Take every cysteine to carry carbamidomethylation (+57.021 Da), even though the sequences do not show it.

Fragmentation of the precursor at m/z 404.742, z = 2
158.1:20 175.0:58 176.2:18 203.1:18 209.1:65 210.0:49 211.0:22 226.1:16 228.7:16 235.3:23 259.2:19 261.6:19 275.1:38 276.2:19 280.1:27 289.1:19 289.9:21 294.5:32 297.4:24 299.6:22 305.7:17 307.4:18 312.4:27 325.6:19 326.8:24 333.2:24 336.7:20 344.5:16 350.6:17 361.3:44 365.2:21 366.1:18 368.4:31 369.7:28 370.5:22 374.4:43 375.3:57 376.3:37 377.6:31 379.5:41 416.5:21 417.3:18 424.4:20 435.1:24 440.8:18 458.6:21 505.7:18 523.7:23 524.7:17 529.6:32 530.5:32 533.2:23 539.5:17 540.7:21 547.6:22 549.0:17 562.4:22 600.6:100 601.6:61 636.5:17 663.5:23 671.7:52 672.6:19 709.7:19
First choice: HAAALK[+42.0106]R
Confidence: good
Could also be: none
Molecular formula: C35H61N13O9
Calculated monoisotopic mass: 807.4715 Da
Share of listed intensity explained: 18%
Stretches of unproven order: L5-R7
Annotation: y3+ = 458.6, y4+ = 529.6, y5+ = 600.6, y6+ = 671.7, b2+ = 209.1, b3+ = 280.1, y6+ isotope = 672.6

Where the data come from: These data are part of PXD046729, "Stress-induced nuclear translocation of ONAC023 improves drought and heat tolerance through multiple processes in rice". This sample is of Oryza sativa origin. Sample conditions: strain: Zhonghua 11 (japonica); material: seedlings; extract: anti-FLAG immunoprecipitation, in-gel trypsin digest. Instrument = LTQ Orbitrap Velos. Fragment m/z values are accurate only to about 0.5.